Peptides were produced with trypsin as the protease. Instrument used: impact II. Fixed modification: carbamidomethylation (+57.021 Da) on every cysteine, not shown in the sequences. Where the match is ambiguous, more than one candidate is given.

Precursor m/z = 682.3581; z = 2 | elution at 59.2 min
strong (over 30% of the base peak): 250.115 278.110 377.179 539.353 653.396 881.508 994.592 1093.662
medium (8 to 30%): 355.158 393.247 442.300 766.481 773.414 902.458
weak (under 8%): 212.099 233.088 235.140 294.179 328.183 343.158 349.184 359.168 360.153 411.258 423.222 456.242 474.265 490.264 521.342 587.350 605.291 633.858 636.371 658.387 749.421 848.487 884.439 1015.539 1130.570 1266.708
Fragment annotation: -
Suggested sequence: STTDDCIVLVLK
Conf.: 0.50
Also possible: something unlisted 0.50
Neutral mass: 1362.702 Da